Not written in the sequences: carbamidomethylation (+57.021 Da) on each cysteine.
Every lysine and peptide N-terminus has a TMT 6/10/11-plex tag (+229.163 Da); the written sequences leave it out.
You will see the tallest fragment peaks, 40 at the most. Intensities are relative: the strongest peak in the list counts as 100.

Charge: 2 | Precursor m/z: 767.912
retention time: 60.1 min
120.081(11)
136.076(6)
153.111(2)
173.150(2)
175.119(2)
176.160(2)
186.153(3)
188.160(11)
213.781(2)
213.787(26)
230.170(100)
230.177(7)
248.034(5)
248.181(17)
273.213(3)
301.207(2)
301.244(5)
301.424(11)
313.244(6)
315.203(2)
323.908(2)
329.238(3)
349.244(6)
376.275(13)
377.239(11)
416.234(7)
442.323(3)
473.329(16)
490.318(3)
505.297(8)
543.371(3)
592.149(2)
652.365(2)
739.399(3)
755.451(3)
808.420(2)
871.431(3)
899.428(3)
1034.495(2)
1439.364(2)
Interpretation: FQFSCYPK (prob. 0.99)
PTMs: only the fixed ones | Calculated mass: 1533.8056 Da | From protein: Leucine-zipper-like transcriptional regulator 1 (Lztr1, Q9CQ33) | Residues: 416-423 | Protein's organism: Mus musculus | Observed mass: 1533.809 Da
Peak identities: 120.081 [immonium F]; 136.076 [immonium Y]; 230.170 [cleaved tag]; 349.244 [a1]; 376.275 [y1]; 377.239 [b1]; 473.329 [y2]; 505.297 [b2]; 652.365 [b3]; 739.399 [b4]; 871.431 [a5]; 899.428 [b5]

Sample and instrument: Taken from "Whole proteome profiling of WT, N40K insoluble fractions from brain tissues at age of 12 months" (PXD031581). Species sampled: Mus musculus. Sample details: run type: fraction series; material: hippocampus; time: 12 months of age; extract: RIPA-insoluble fraction (8 M urea, 2% SDS); tmt mix: wild type and N40K transgenic; fraction: 33. The proteins underwent trypsin digestion. MS instrument: Q Exactive HF | fragmentation: HCD.